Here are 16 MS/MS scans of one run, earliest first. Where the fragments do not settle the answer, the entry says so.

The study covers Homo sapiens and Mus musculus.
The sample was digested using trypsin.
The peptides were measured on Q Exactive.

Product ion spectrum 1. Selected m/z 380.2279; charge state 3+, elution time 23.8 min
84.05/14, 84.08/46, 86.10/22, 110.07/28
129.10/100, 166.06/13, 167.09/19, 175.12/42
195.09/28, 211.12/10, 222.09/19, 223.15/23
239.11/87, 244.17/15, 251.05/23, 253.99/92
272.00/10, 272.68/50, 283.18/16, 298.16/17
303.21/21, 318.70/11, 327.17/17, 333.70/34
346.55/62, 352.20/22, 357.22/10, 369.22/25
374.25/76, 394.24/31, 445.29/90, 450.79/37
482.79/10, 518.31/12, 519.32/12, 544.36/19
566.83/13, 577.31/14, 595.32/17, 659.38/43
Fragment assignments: 84.08 -> imm. K-NH3 | 86.10 -> imm. L/I | 110.07 -> imm. H | 175.12 -> y1 | 211.12 -> a2 | 223.15 -> y4++ | 239.11 -> b2 | 272.68 -> y5++ | 298.16 -> b5++ | 303.21 -> y2 | 346.55 -> y9+++ | 352.20 -> b3 | 374.25 -> y3 | 394.24 -> y7++ | 445.29 -> y4 | 450.79 -> y8++ | 482.79 -> b9++ | 519.32 -> y9++ | 544.36 -> y5 | 577.31 -> b5-H2O | 595.32 -> b5 | 659.38 -> y6
Proposed peptides:
1. THIKDVAAKR | 99%
Formula: C49H87N17O14
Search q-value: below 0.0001
Order taken from the database: none

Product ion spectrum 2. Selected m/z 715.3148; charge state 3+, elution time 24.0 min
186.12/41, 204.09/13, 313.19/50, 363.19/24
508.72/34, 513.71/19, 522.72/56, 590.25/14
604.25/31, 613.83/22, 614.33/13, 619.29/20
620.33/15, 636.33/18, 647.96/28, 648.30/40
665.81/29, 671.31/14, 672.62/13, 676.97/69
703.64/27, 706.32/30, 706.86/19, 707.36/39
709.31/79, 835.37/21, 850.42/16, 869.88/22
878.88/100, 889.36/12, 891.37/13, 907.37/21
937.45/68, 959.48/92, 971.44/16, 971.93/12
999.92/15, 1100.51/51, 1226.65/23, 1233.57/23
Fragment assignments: 186.12 -> internal GK | 363.19 -> y3 | 513.71 -> b10-H2O++ | 522.72 -> b10++ | 604.25 -> b6 | 619.29 -> y10++ | 620.33 -> y5 | 647.96 -> y17+++ | 648.30 -> y17+++ iso1 | 676.97 -> y18+++ | 706.32 -> y12++ | 709.31 -> precursor-H2O+++ | 835.37 -> y14++ | 850.42 -> y7 | 869.88 -> y15-H2O++ | 878.88 -> y15++ | 889.36 -> b9-H2O | 891.37 -> b16++ | 907.37 -> b9 | 937.45 -> y8 | 971.44 -> y17++ | 1100.51 -> y9
Proposed peptides:
1. DSGKSEESSHYSTEKESEK | 99%
Formula: C86H134N24O40
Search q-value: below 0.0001
Organism: Homo sapiens
Order taken from the database: G3-K4, T13-E14, K15-E16, S17-K19

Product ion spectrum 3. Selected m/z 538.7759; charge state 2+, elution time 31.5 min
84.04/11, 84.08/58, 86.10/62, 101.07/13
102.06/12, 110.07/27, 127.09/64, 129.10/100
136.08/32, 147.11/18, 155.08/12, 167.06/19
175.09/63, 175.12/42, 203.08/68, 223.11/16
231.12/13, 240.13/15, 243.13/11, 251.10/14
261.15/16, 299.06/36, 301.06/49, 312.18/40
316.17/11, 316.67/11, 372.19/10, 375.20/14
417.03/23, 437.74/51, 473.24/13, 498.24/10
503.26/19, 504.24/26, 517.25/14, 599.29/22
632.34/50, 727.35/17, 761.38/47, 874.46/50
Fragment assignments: 84.04 -> imm. E-H2O | 84.08 -> imm. K-NH3 | 86.10 -> imm. L/I | 102.06 -> imm. E | 175.09 -> a2 | 175.12 -> y1 | 203.08 -> b2 | 243.13 -> internal LE | 316.17 -> b3 | 316.67 -> y5++ | 372.19 -> y6-H2O++ | 375.20 -> y3 | 437.74 -> y7++ | 503.26 -> y8++ | 504.24 -> y4 | 632.34 -> y5 | 761.38 -> y6 | 874.46 -> y7
Proposed peptides:
1. AMLEKEAER | 99%
Formula: C44H77N13O16S
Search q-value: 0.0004
Organism: Homo sapiens
Order taken from the database: A7-E8

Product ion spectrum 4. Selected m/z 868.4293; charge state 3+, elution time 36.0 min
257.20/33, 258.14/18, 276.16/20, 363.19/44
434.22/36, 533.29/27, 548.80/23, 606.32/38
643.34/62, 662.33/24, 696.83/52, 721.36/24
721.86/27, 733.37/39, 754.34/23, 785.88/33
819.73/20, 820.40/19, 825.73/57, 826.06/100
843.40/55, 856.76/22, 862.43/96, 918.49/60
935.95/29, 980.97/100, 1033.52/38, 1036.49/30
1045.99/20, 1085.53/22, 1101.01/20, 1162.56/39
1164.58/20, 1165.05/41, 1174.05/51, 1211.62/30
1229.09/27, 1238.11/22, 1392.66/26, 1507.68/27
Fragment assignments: 258.14 -> y2-NH3 | 825.73 -> y21+++ | 826.06 -> y21+++ iso1 | 843.40 -> y15++ | 862.43 -> precursor-H2O+++ | 918.49 -> b7 | 1165.05 -> b20++ | 1229.09 -> b21++ | 1238.11 -> y21++
Proposed peptides:
1. KYQQKLEQEENPGNDNTQLAQK | 60%

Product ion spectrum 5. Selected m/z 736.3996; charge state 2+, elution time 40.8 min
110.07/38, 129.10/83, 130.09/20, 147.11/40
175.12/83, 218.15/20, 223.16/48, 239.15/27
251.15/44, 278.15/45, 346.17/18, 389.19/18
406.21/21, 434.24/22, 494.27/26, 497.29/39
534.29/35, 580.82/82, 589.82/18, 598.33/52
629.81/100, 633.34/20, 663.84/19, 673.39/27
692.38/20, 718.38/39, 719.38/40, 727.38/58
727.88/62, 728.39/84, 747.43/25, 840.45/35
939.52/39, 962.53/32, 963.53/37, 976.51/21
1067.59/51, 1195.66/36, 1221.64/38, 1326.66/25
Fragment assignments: 110.07 -> imm. H | 129.10 -> y1-H2O | 130.09 -> y1-NH3 | 147.11 -> y1 | 218.15 -> y2 | 223.16 -> a2 | 251.15 -> b2 | 389.19 -> y7-NH3++ | 534.29 -> y5-NH3 | 727.88 -> precursor-NH3++ | 728.39 -> precursor-NH3++ iso1 | 1221.64 -> y11
Proposed peptides:
1. HIAVEKDQVYAAK | 90%
Formula: C66H106N18O20
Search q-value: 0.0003
Organism: Homo sapiens
Order taken from the database: H1-I2, A3-A11
Another precursor seems to contribute: RKPDTIEVQQMK [z=2] - 278.15 -> y2 | 406.21 -> y3 | 497.29 -> b4 | 598.33 -> b5 | 633.34 -> y5 | 840.45 -> b7 | 939.52 -> b8 | 1067.59 -> b9

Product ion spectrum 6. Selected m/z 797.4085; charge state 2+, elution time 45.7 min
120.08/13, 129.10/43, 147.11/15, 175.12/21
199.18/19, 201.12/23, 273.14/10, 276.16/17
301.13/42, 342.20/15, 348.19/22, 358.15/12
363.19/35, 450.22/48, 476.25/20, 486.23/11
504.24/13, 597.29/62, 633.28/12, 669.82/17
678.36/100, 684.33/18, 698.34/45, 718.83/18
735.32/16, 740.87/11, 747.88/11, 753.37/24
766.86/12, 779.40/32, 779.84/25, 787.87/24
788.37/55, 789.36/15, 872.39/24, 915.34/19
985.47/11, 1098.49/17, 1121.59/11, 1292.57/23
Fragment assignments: 129.10 -> y1-H2O | 147.11 -> y1 | 199.18 -> a2 | 342.20 -> b3 | 684.33 -> y13++ | 740.87 -> y14++ | 1121.59 -> y11
Proposed peptides:
1. ILDMSDGKVGESSKK | 90%
Formula: C66H116N18O25S
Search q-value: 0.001
Organism: Homo sapiens
Order taken from the database: S5-K14

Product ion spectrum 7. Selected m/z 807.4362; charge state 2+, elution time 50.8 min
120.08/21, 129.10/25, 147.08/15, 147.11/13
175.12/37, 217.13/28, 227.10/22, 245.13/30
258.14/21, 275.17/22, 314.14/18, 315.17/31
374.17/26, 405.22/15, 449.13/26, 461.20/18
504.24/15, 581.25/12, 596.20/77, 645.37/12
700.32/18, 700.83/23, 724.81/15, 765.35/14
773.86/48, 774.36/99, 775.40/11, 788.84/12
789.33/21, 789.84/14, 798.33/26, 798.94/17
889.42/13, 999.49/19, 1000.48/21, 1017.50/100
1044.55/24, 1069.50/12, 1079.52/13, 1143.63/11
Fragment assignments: 175.12 -> y1 | 1044.55 -> y9 | 1143.63 -> y10
Proposed peptides:
1. KNDLVDADNKNLVR | 60%

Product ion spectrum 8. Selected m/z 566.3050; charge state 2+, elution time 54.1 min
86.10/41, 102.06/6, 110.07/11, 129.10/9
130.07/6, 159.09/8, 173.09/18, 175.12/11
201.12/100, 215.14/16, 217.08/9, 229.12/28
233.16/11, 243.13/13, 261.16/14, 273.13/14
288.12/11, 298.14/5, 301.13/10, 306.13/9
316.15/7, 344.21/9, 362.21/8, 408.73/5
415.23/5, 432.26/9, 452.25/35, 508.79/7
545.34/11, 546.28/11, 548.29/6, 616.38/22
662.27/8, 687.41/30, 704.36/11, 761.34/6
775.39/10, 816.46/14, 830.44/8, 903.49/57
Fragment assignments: 86.10 -> imm. L/I | 102.06 -> imm. E | 175.12 -> y1 | 201.12 -> a2 | 217.08 -> internal SE | 229.12 -> b2 | 288.12 -> internal SEA | 298.14 -> b3-H2O | 316.15 -> b3 | 344.21 -> y6++ | 408.73 -> y7++ | 415.23 -> y3-NH3 | 432.26 -> y3 | 452.25 -> y8++ | 508.79 -> y9++ | 545.34 -> y4 | 616.38 -> y5 | 687.41 -> y6 | 816.46 -> y7 | 903.49 -> y8
Proposed peptides:
1. DISEAALKER | 99%
Formula: C47H82N14O18
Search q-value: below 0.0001
Organism: Homo sapiens
Order taken from the database: K8-E9

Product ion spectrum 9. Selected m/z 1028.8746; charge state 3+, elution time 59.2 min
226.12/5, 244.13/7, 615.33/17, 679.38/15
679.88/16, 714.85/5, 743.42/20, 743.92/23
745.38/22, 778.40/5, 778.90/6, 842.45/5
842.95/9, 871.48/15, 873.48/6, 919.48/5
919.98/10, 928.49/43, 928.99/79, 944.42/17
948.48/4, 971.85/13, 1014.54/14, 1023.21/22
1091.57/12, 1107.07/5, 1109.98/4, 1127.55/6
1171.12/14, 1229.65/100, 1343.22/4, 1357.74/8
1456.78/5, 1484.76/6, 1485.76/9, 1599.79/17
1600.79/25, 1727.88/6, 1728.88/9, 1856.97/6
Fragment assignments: 244.13 -> internal DK | 615.33 -> y12++ | 679.38 -> y13++ | 679.88 -> y13++ iso1 | 743.42 -> y14++ | 743.92 -> y14++ iso1 | 745.38 -> y7 | 873.48 -> y8 | 919.48 -> b17-H2O++ | 919.98 -> b17-NH3++ | 928.49 -> b17++ | 928.99 -> b17++ iso1 | 1023.21 -> precursor-NH3+++ | 1127.55 -> b11 | 1229.65 -> y12 | 1357.74 -> y13 | 1456.78 -> y27++ | 1484.76 -> b14 | 1485.76 -> b14 iso1 | 1599.79 -> b15 | 1600.79 -> b15 iso1 | 1727.88 -> b16 | 1728.88 -> b16 iso1
Proposed peptides:
1. ATPMPSRPSTTPFIDKKPTSAKPSSTTPR | 90%
Formula: C134H222N38O43S
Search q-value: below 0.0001
Organism: Homo sapiens
Order taken from the database: A1-T2, P3-T11, P12-I14, P18-A21, P23-R29

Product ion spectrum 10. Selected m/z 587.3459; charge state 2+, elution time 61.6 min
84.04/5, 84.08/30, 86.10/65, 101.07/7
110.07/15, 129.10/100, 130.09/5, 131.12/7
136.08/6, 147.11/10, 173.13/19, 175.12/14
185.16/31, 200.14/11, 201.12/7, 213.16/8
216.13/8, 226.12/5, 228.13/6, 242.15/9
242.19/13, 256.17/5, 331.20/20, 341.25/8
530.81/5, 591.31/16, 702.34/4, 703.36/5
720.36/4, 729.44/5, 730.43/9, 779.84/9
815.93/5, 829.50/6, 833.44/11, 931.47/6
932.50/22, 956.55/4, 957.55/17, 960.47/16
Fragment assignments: 84.04 -> imm. E-H2O | 84.08 -> imm. K-NH3 | 86.10 -> imm. L/I | 129.10 -> y1-H2O | 130.09 -> y1-NH3 | 136.08 -> imm. Y | 147.11 -> y1 | 216.13 -> y2-H2O | 242.19 -> b2 | 331.20 -> y3 | 341.25 -> b3 | 530.81 -> y9++ | 591.31 -> y5 | 702.34 -> y6-H2O | 720.36 -> y6 | 833.44 -> y7 | 932.50 -> y8
Proposed peptides:
1. LKVLEPYPSK | 99%
Formula: C56H92N12O15
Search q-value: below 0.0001
Order taken from the database: P6-Y7, P8-S9

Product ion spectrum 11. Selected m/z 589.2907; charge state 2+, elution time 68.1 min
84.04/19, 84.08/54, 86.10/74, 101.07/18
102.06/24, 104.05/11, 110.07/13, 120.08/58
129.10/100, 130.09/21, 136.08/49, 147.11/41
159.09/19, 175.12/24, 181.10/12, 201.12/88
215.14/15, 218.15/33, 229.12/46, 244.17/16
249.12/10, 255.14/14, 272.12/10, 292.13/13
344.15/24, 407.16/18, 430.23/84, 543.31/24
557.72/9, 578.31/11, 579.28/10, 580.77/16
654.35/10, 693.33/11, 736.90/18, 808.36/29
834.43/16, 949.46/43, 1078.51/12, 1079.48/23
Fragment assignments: 84.04 -> imm. E-H2O | 84.08 -> imm. K-NH3 | 86.10 -> imm. L/I | 101.07 -> imm. Q | 102.06 -> imm. E | 129.10 -> y1-H2O | 130.09 -> y1-NH3 | 136.08 -> imm. Y | 147.11 -> y1 | 201.12 -> a2 | 218.15 -> y2 | 229.12 -> b2 | 292.13 -> internal YQ | 344.15 -> b3 | 407.16 -> internal DYQ | 430.23 -> y4 | 543.31 -> y5 | 580.77 -> precursor-NH3++ | 654.35 -> y6-NH3 | 834.43 -> y7 | 949.46 -> y8 | 1078.51 -> y9
Proposed peptides:
1. VEDYQLPDAK | 99%
Formula: C52H80N12O19
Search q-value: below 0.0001
Organism: Homo sapiens
Order taken from the database: Y4-Q5, P7-D8

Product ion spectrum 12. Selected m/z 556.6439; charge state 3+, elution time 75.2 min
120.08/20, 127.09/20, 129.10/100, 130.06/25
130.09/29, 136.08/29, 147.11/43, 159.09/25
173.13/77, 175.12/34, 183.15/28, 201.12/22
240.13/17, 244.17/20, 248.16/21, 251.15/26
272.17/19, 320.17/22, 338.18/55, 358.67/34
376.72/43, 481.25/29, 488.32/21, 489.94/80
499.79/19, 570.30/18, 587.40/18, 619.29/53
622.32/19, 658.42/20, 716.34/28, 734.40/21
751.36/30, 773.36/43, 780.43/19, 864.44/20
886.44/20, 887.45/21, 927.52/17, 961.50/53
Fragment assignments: 129.10 -> y1-H2O | 130.09 -> y1-NH3 | 147.11 -> y1 | 159.09 -> imm. W | 173.13 -> a2 | 201.12 -> b2 | 248.16 -> y2 | 320.17 -> b3-H2O | 338.18 -> b3 | 481.25 -> y8++ | 489.94 -> y12+++ | 622.32 -> y5 | 734.40 -> y12++ | 751.36 -> y6 | 864.44 -> y7 | 961.50 -> y8
Proposed peptides:
1. SLHLQKPLESTWTK | 99%
Formula: C76H122N20O22
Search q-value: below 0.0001
Organism: Homo sapiens
Order taken from the database: S1-L2, L4-K6, S10-W12
Another precursor seems to contribute: VGERQPLLGPPESMR [z=3] - 175.12 -> y1 | 570.30 -> b5 | 619.29 -> y5 | 716.34 -> y6 | 773.36 -> y7 | 780.43 -> b7 | 886.44 -> y8

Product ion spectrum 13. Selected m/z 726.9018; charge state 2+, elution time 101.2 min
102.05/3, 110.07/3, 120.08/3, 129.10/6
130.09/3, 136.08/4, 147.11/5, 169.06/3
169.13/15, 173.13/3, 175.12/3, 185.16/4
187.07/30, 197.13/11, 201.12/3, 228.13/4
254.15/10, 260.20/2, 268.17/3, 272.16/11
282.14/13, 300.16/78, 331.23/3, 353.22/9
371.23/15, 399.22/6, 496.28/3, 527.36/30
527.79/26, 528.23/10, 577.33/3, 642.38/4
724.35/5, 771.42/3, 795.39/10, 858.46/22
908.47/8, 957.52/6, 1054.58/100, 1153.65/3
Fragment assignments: 102.05 -> a1 | 129.10 -> y1-H2O | 130.09 -> y1-NH3 | 147.11 -> y1 | 169.06 -> b2-H2O | 169.13 -> internal VP-CO | 187.07 -> b2 | 197.13 -> internal VP | 260.20 -> y2 | 268.17 -> internal PVA | 272.16 -> a3 | 282.14 -> b3-H2O | 300.16 -> b3 | 331.23 -> y3 | 371.23 -> a4 | 399.22 -> b4 | 496.28 -> b5 | 527.36 -> y5 | 527.79 -> y10++ | 528.23 -> internal PVSED | 577.33 -> y11++ | 642.38 -> y6 | 771.42 -> y7 | 858.46 -> y8 | 957.52 -> y9 | 1054.58 -> y10 | 1153.65 -> y11
Proposed peptides:
1. EGLVPVSEDPVAIK | 99%
Formula: C65H109N15O22
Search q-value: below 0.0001
Order taken from the database: E1-G2, P10-V11

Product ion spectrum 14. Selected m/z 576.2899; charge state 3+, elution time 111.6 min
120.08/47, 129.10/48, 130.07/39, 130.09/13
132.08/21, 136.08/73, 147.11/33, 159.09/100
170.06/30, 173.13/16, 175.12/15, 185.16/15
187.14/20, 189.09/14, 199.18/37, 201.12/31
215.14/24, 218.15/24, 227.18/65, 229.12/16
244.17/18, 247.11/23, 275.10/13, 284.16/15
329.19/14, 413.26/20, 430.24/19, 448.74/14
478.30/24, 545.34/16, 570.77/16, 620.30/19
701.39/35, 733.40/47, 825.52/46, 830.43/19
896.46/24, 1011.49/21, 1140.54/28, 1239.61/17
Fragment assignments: 129.10 -> y1-H2O | 130.09 -> y1-NH3 | 136.08 -> imm. Y | 147.11 -> y1 | 159.09 -> imm. W | 448.74 -> y7++ | 545.34 -> y4 | 570.77 -> y9++ | 620.30 -> y10++ | 733.40 -> y6 | 896.46 -> y7 | 1011.49 -> y8 | 1140.54 -> y9 | 1239.61 -> y10
Proposed peptides:
1. WSTLVEDYGMELRK | 99%
Formula: C77H119N19O24S
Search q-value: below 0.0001
Organism: Homo sapiens
Order taken from the database: W1-L4, G9-M10, E11-R13

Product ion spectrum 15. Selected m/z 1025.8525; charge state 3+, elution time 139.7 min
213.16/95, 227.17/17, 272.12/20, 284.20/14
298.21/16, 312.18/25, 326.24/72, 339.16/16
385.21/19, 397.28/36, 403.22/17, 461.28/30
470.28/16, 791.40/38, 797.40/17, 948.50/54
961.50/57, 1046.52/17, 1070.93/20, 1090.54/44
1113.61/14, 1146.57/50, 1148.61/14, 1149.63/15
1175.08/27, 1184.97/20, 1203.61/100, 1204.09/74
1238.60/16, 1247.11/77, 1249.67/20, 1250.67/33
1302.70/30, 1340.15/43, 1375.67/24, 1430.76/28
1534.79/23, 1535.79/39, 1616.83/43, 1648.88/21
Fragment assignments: 213.16 -> b2 | 227.17 -> internal LL | 272.12 -> internal PSS | 298.21 -> internal LLA | 326.24 -> b3 | 397.28 -> b4 | 461.28 -> y4 | 791.40 -> y7 | 961.50 -> y9 | 1090.54 -> y10 | 1146.57 -> y21++ | 1175.08 -> y22++ | 1238.60 -> y24-NH3++ | 1247.11 -> y24++ | 1302.70 -> y12 | 1340.15 -> y25++ | 1375.67 -> y26++ | 1430.76 -> y13 | 1616.83 -> y14
Proposed peptides:
1. VLLAWSGGPSSSSMVWQVLEGLSQDSAKR | 99%
Formula: C135H215N37O43S
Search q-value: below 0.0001
Organism: Homo sapiens
Order taken from the database: V1-L2, S6-G7, P9-V15, V18-L19, G21-L22, S23-D25, S26-R29

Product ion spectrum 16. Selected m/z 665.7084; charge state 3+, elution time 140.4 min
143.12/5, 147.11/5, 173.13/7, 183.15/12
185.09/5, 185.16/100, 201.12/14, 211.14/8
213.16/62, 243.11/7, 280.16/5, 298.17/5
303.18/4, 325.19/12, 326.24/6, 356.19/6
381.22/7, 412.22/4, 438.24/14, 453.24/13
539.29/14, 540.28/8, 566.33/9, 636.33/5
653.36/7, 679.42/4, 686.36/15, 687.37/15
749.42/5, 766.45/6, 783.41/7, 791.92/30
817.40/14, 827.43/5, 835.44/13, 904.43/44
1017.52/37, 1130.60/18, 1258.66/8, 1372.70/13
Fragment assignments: 147.11 -> y1 | 173.13 -> internal IS-CO | 183.15 -> internal PL-CO | 185.09 -> internal SP | 185.16 -> a2 | 201.12 -> internal IS | 211.14 -> internal PL | 213.16 -> b2 | 243.11 -> internal NQ | 280.16 -> internal ISP-H2O | 298.17 -> internal ISP | 325.19 -> internal PLN | 326.24 -> b3 | 356.19 -> internal LNQ | 381.22 -> y3 | 412.22 -> internal SPLN | 438.24 -> y4 | 453.24 -> internal PLNQ | 539.29 -> y5 | 566.33 -> internal PLNQL | 686.36 -> y6 | 783.41 -> y14-NH3++ | 791.92 -> y14++ | 817.40 -> y7 | 835.44 -> y15++ | 904.43 -> y8 | 1017.52 -> y9 | 1130.60 -> y10 | 1258.66 -> y11 | 1372.70 -> y12
Proposed peptides:
1. LVISPLNQLLSMFTGPHK | 99%
Formula: C92H151N23O24S
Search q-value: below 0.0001
Organism: Homo sapiens
Order taken from the database: L1-V2, P5-L6, P16-H17